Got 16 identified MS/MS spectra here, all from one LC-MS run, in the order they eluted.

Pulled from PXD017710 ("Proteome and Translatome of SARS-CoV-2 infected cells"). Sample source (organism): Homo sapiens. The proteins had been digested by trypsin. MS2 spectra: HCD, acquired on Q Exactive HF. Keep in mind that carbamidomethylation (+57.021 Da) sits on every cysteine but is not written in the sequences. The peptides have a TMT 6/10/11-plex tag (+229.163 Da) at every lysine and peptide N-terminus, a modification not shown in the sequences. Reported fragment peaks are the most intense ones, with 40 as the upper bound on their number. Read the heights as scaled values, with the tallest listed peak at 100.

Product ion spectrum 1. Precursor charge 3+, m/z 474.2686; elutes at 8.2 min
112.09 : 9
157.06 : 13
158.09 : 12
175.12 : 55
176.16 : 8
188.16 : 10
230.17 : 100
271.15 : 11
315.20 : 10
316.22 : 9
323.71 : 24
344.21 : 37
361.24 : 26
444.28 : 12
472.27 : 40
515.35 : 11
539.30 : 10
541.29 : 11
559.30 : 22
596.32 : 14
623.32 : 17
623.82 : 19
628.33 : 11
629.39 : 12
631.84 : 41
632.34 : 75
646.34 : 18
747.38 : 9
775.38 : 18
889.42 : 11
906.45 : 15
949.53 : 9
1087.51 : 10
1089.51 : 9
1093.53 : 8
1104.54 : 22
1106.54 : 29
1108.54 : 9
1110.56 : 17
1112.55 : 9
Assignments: immonium R-17 at 112.09; y1-17 at 158.09; y1 at 175.12; tag ion at 230.17; y3-17^2+ at 315.20; a1 at 316.22; y3^2+ at 323.71; b1 at 344.21; a2 at 444.28; b2 at 472.27; y2-17 at 515.35; y7^2+ at 539.30; b3-18 at 541.29; b3 at 559.30; b4-18 at 628.33; y3-17 at 629.39; b4 at 646.34; a5 at 747.38; b5 at 775.38; b6 at 889.42; y6 at 949.53
Candidate: NQSSENKR [very strong]
Explained intensity: 55%; Protein: Phosphatidylserine lipase ABHD16A (ABHD16A, O95870)

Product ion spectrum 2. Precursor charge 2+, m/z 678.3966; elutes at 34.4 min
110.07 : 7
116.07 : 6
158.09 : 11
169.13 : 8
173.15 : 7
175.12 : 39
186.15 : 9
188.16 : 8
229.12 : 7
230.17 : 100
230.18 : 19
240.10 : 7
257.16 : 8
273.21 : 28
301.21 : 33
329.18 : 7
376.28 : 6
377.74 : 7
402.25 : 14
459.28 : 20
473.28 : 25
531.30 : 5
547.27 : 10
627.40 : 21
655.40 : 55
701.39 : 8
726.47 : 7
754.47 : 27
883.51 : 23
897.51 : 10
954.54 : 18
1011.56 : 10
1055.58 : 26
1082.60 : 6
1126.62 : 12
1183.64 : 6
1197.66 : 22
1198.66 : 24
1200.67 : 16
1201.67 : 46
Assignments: y1-17 at 158.09; y1 at 175.12; internal VE at 229.12; tag ion at 230.17; y2-17 at 257.16; a1 at 273.21; b1 at 301.21; b2 at 402.25; b3 at 459.28; y4 at 473.28; a5 at 627.40; b5 at 655.40; y6 at 701.39; a6 at 726.47; b6 at 754.47; b7 at 883.51; y8 at 897.51; y9 at 954.54; b8 at 1011.56; y10 at 1055.58; b9 at 1082.60
Candidate: ATGPVVEQAVR [very strong]
Explained intensity: 68%; Protein: Probable ATP-dependent RNA helicase DDX56 (DDX56, Q9NY93)

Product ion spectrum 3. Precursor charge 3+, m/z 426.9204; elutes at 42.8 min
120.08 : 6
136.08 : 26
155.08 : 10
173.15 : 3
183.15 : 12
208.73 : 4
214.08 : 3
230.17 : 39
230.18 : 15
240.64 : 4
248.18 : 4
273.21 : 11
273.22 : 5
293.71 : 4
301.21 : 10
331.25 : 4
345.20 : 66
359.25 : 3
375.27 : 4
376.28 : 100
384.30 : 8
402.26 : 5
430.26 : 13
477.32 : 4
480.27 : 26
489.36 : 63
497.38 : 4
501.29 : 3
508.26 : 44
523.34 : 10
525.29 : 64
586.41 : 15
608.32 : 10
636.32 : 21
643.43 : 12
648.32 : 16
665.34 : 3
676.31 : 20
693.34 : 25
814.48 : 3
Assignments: immonium Y at 136.08; internal GP at 155.08; tag ion at 230.17; y3^2+ at 293.71; b1 at 345.20; y1-17 at 359.25; y1 at 376.28; a2 at 480.27; y2 at 489.36; b2 at 508.26; y3 at 586.41; a3 at 608.32; b3 at 636.32; y4 at 643.43; a4 at 665.34; b4-17 at 676.31; b4 at 693.34
Candidate: DYQGPLK [very strong]
Explained intensity: 69%; Protein: ATP-citrate synthase (ACLY, P53396)

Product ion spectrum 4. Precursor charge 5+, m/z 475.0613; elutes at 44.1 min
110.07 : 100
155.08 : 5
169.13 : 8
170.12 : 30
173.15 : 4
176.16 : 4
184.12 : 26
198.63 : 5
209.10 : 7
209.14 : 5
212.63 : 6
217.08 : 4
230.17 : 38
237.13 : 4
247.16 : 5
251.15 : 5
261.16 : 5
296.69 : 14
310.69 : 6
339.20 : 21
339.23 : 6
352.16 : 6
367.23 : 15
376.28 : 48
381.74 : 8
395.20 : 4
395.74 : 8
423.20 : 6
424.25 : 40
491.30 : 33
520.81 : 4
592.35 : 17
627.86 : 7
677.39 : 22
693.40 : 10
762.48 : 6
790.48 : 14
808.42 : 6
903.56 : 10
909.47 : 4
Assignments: immonium H at 110.07; internal GP at 155.08; b1^2+ at 184.12; internal AH at 209.10; internal HV-28 at 209.14; b2^2+ at 212.63; internal TD at 217.08; tag ion at 230.17; internal HV at 237.13; internal LH at 251.15; b3^2+ at 261.16; b4^2+ at 310.69; b5^2+ at 339.20; a1 at 339.23; internal HVD at 352.16; b1 at 367.23; y1 at 376.28; b6^2+ at 395.74; internal HVDA at 423.20; b2 at 424.25; y2 at 491.30; b8^2+ at 520.81; y3 at 592.35; b10^2+ at 627.86; b5 at 677.39; y4 at 693.40; a6 at 762.48; b6 at 790.48; y5 at 808.42; b7 at 903.56; y6 at 909.47
Candidate: HGPVGLLHVDAHTDTTDK [very strong]
Explained intensity: 86%; Protein: Guanidino acid hydrolase, mitochondrial (AGMAT, Q9BSE5)

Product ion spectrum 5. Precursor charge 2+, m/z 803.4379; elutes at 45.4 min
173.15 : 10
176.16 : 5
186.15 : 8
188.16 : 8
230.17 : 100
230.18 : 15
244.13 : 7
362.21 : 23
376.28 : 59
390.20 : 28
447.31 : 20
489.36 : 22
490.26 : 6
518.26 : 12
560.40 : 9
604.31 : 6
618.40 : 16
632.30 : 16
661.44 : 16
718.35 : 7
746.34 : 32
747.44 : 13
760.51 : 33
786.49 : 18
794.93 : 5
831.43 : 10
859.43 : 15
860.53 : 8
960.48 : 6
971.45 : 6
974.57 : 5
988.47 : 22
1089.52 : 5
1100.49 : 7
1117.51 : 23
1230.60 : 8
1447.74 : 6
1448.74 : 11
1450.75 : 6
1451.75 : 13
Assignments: tag ion at 230.17; a1 at 362.21; y1 at 376.28; b1 at 390.20; y2 at 489.36; a2 at 490.26; b2 at 518.26; a3 at 604.31; y3 at 618.40; b3 at 632.30; a4 at 718.35; b4 at 746.34; y4 at 747.44; parent-17^2+ at 794.93; a5 at 831.43; b5 at 859.43; y5 at 860.53; a6 at 960.48; b6-17 at 971.45; y6 at 974.57; b6 at 988.47; a7 at 1089.52; b7-17 at 1100.49; b7 at 1117.51; b8 at 1230.60
Candidate: CQNNLEEIK [very strong]
Explained intensity: 71%; Protein: Dystonin (DST, Q03001)

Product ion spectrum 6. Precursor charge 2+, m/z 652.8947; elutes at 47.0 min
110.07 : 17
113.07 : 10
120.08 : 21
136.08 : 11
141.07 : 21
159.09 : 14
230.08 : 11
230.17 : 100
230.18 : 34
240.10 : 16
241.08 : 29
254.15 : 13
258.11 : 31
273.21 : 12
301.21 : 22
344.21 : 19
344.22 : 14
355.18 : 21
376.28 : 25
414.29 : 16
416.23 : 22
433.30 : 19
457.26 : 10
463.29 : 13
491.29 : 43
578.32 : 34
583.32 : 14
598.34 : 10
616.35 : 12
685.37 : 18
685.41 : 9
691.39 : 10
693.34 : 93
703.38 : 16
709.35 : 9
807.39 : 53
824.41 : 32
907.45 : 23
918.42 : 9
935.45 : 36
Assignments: tag ion at 230.17; a1 at 273.21; b1 at 301.21; y1 at 376.28; b2 at 414.29; y2 at 433.30
Candidate: AIITEDGK [strong]
Explained intensity: 21%; Protein: PH domain leucine-rich repeat-containing protein phosphatase 1 (PHLPP1, O60346)

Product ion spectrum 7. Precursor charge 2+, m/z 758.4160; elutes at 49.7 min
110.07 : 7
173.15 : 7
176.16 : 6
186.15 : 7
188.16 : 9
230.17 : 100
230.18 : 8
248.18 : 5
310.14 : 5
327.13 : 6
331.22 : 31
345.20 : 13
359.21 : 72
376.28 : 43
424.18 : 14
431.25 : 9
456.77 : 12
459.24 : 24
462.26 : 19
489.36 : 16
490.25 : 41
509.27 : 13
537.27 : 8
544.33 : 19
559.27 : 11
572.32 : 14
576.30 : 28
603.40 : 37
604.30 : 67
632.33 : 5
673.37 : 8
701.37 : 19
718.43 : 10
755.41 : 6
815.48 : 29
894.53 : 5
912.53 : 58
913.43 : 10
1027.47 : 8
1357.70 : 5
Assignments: tag ion at 230.17; internal PPD at 310.14; internal PDN at 327.13; a1 at 331.22; b1 at 359.21; y1 at 376.28; internal NPPD at 424.18; y6^2+ at 456.77; a2 at 462.26; y2 at 489.36; b2 at 490.25; internal PPDNI at 537.27; a3 at 576.30; y3 at 603.40; b3 at 604.30; y4 at 718.43; y5 at 815.48; y6-18 at 894.53; y6 at 912.53; b6 at 913.43; b7 at 1027.47
Candidate: EMNPPDNIK [very strong]
Explained intensity: 76%; Protein: Interleukin-18 (IL18, Q14116)

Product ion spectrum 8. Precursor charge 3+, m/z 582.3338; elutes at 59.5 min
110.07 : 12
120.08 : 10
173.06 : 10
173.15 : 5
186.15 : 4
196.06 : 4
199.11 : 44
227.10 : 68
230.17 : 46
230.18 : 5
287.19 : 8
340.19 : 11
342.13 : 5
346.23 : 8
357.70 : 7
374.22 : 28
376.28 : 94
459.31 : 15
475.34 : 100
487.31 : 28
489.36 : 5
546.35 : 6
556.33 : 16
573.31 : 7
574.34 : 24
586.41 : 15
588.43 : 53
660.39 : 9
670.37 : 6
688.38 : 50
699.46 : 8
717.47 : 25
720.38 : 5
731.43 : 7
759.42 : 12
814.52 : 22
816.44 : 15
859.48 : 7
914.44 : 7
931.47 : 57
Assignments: internal GD at 173.06; internal PE-28 at 199.11; internal PE at 227.10; tag ion at 230.17; b1 at 287.19; internal PEI at 340.19; internal DPE at 342.13; a2 at 346.23; b2 at 374.22; y1 at 376.28; a3 at 459.31; y2 at 475.34; b3 at 487.31; a4 at 546.35; b4-18 at 556.33; b4 at 574.34; y3 at 588.43; a5 at 660.39; b5-18 at 670.37; b5 at 688.38; y4-18 at 699.46; y4 at 717.47; a6 at 731.43; b6 at 759.42; y5 at 814.52; b7 at 816.44; b8-17 at 914.44; b8 at 931.47
Candidate: GSLSNAGDPEIVK [very strong]
Explained intensity: 90%; Protein: Nardilysin (NRDC, O43847)

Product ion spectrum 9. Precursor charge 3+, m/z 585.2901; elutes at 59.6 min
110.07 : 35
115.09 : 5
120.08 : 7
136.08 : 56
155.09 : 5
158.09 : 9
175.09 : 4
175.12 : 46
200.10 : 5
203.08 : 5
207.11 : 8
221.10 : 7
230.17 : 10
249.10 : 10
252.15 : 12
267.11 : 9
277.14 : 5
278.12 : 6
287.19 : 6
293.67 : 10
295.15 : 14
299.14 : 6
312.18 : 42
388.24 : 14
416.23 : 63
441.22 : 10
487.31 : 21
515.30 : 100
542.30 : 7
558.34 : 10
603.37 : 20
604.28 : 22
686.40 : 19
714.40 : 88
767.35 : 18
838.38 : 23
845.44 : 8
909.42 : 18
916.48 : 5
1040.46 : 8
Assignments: immonium H at 110.07; immonium Y at 136.08; y1-17 at 158.09; internal MA-28 at 175.09; y1 at 175.12; internal AQ at 200.10; internal MA at 203.08; tag ion at 230.17; internal EH-18 at 249.10; internal EH at 267.11; b1 at 287.19; y2-17 at 295.15; y2 at 312.18; a2 at 388.24; b2 at 416.23; y3 at 441.22; a3 at 487.31; b3 at 515.30; y4 at 604.28; a5 at 686.40; b5 at 714.40; y5 at 767.35; y6 at 838.38; b6 at 845.44; y7 at 909.42; b7 at 916.48; y8 at 1040.46
Candidate: GEVAQMAAYYEHR [very strong]
Explained intensity: 86%; Protein: Replication factor C subunit 3 (RFC3, P40938)

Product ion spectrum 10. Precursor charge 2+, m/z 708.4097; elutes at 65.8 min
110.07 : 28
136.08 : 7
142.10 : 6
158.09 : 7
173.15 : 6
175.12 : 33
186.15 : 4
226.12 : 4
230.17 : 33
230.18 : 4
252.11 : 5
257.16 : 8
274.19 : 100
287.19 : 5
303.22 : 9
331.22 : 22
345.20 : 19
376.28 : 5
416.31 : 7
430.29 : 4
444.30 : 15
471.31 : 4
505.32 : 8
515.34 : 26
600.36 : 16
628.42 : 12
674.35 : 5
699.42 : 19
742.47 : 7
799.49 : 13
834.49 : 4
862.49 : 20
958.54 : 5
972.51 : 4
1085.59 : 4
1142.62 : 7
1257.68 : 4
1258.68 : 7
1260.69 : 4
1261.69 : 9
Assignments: y1-17 at 158.09; y1 at 175.12; tag ion at 230.17; y2-17 at 257.16; y2 at 274.19; a1 at 303.22; b1 at 331.22; a2 at 416.31; b2 at 444.30; b3 at 515.34; b4 at 628.42; y6 at 674.35; b5 at 742.47; b6 at 799.49; y9 at 972.51; y10 at 1085.59; b9 at 1142.62
Candidate: TIALNGVEDVR [very strong]
Explained intensity: 61%; Protein: Mitochondrial import inner membrane translocase subunit TIM50 (TIMM50, Q3ZCQ8)

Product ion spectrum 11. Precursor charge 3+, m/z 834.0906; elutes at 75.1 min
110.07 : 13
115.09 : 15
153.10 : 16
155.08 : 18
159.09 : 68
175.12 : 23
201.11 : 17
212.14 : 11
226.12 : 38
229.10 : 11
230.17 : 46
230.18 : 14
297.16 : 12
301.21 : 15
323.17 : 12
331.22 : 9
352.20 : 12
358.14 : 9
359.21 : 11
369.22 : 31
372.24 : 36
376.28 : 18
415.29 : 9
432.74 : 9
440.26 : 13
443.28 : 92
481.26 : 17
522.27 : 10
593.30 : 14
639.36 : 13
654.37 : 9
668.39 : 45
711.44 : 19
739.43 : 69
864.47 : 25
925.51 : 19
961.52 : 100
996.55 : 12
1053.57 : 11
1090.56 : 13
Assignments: internal GP at 155.08; immonium W at 159.09; y1 at 175.12; internal PM-28 at 201.11; internal PQ at 226.12; internal PM at 229.10; tag ion at 230.17; internal APQ at 297.16; b1 at 301.21; internal PPQ at 323.17; y3-17 at 352.20; internal PME at 358.14; y3 at 369.22; b2 at 372.24; a3 at 415.29; y8^2+ at 432.74; y4 at 440.26; b3 at 443.28; y9^2+ at 481.26; internal PPQAQ at 522.27; internal PPQAQA at 593.30; y6 at 639.36; b5 at 668.39; a6 at 711.44; b6 at 739.43; y8 at 864.47; b7 at 925.51; y9 at 961.52; b8 at 996.55; b9 at 1053.57; y10 at 1090.56
Candidate: AAAPQAWAGPMEEPPQAQAPPR [very strong]
Explained intensity: 88%; Protein: Drebrin (DBN1, Q16643)

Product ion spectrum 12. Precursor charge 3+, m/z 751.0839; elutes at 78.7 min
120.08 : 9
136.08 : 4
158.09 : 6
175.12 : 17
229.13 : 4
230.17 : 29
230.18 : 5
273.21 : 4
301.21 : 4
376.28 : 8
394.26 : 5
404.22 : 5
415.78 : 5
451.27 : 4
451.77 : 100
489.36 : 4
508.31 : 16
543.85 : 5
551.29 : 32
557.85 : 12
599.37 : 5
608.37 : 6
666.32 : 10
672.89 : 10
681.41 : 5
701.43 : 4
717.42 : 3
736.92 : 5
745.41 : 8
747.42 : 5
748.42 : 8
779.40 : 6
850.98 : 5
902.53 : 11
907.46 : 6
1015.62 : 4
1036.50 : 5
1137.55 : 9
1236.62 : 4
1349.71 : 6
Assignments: immonium F at 120.08; y1-17 at 158.09; y1 at 175.12; y2-17 at 229.13; tag ion at 230.17; a1 at 273.21; b1 at 301.21; b3^2+ at 394.26; y4 at 404.22; b4^2+ at 451.77; b5^2+ at 508.31; y5 at 551.29; b6^2+ at 557.85; b7-18^2+ at 599.37; b7^2+ at 608.37; y6 at 666.32; b8^2+ at 672.89; b9^2+ at 736.92; parent-17^3+ at 745.41; y7 at 779.40; b11^2+ at 850.98; b4 at 902.53; y8 at 907.46; b5 at 1015.62; y9 at 1036.50; y10 at 1137.55; y11 at 1236.62; y12 at 1349.71
Candidate: AKEDIVTEQIDFSAAR [very strong]
Explained intensity: 85%; Protein: PALM2-AKAP2 fusion protein (PALM2AKAP2, Q9Y2D5)

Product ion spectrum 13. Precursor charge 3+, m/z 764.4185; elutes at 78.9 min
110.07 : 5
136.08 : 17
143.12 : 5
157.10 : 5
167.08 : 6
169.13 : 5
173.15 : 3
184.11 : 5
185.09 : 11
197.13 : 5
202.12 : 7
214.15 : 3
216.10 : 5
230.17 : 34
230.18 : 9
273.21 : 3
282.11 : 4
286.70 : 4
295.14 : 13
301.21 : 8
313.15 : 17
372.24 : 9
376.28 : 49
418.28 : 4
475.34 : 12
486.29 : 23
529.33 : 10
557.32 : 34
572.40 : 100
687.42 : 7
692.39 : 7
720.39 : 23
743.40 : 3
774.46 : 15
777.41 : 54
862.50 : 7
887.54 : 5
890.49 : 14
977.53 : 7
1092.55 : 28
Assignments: immonium Y at 136.08; internal PS-28 at 157.10; internal PS-18 at 167.08; internal PV-28 at 169.13; internal PS at 185.09; internal PV at 197.13; internal SQ at 216.10; tag ion at 230.17; a1 at 273.21; y3^2+ at 286.70; internal PSQ-18 at 295.14; b1 at 301.21; internal PSQ at 313.15; b2 at 372.24; y1 at 376.28; y2 at 475.34; b3 at 486.29; a4 at 529.33; b4 at 557.32; y3 at 572.40; y4 at 687.42; a5 at 692.39; b5 at 720.39; y5 at 774.46; b6 at 777.41; a7 at 862.50; y6 at 887.54; b7 at 890.49; b8 at 977.53; b9 at 1092.55
Candidate: AANAYGISDPSQISDPVK [very strong]
Explained intensity: 92%; Protein: Roundabout homolog 1 (ROBO1, Q9Y6N7)

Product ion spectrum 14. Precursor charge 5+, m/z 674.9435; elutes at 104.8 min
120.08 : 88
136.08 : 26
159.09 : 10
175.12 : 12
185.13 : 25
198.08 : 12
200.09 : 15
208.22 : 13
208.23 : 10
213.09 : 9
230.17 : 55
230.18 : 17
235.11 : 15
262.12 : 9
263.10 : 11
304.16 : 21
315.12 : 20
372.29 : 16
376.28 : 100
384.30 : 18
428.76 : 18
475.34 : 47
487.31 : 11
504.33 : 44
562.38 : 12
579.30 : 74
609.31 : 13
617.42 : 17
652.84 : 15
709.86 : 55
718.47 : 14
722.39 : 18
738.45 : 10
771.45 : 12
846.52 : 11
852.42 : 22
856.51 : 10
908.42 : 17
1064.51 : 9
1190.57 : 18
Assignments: immonium F at 120.08; internal AL at 185.13; tag ion at 230.17; internal DF-28 at 235.11; internal FN at 262.12; internal DF at 263.10; y1 at 376.28; b5^2+ at 428.76; y2-17 at 487.31; y2 at 504.33; b8^2+ at 579.30; y3 at 617.42; b9^2+ at 652.84; b10^2+ at 709.86; y4 at 718.47; y5 at 846.52; b13^2+ at 852.42; b5 at 856.51
Candidate: RLLEDGEDFNLGDALDSSNSM(ox)QTIQK [strong]
Explained intensity: 63%; Protein: Keratin, type I cytoskeletal 18 (KRT18, P05783)

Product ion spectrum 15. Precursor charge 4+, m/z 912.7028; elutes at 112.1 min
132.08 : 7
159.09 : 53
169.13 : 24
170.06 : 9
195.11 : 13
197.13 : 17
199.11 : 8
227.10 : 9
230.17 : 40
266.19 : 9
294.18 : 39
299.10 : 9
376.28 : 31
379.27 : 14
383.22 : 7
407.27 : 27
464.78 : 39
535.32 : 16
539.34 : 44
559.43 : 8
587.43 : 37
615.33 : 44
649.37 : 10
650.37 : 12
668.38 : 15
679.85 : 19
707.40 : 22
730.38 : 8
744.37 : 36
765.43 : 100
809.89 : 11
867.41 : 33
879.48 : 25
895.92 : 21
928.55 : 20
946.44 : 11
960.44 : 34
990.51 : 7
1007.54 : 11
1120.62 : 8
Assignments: immonium W at 159.09; internal PV-28 at 169.13; internal PP at 195.11; internal PV at 197.13; internal PE-28 at 199.11; internal PE at 227.10; tag ion at 230.17; internal PPV at 294.18; y1 at 376.28; y4^2+ at 383.22; b3^2+ at 407.27; b4^2+ at 464.78; internal PPVIQ at 535.32; y2 at 539.34; a1 at 559.43; b1 at 587.43; b6^2+ at 615.33; internal PPVIQN at 649.37; y3-18 at 650.37; y3 at 668.38; b7^2+ at 679.85; y10^2+ at 707.40; b8^2+ at 744.37; y4 at 765.43; b9^2+ at 809.89; b10^2+ at 867.41; y5 at 879.48; b11^2+ at 895.92; b4 at 928.55; b12^2+ at 960.44; y6-17 at 990.51; y6 at 1007.54; y7 at 1120.62
Candidate: KPEDWDEEMDGEWEPPVIQNPEYK [very strong]
Explained intensity: 93%; Protein: Calreticulin (CALR, P27797)

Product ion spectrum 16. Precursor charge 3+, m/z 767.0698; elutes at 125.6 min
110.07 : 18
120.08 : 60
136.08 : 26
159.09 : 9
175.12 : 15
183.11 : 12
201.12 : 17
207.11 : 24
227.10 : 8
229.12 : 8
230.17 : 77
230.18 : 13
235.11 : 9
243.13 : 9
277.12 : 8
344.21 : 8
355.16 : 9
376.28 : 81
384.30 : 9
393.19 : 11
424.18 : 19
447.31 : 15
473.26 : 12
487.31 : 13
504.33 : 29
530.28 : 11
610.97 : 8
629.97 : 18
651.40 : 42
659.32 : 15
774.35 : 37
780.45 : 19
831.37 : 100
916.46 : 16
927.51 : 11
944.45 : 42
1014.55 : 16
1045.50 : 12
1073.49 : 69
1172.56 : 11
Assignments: immonium F at 120.08; internal LS-18 at 183.11; internal LS at 201.12; internal SF-28 at 207.11; internal EV at 229.12; tag ion at 230.17; internal SF at 235.11; internal LE at 243.13; internal FE at 277.12; b1 at 344.21; y1 at 376.28; b2 at 473.26; y2-17 at 487.31; y2 at 504.33; b3 at 530.28; y3 at 651.40; b4 at 659.32; b5 at 774.35; y4 at 780.45; b6 at 831.37; a7 at 916.46; y5 at 927.51; b7 at 944.45; y6 at 1014.55; a8 at 1045.50; b8 at 1073.49; b9 at 1172.56
Candidate: NEGEDGLEVLSFEFQK [very strong]
Explained intensity: 81%; Protein: Endoplasmic reticulum transmembrane helix translocase (ATP13A1, Q9HD20)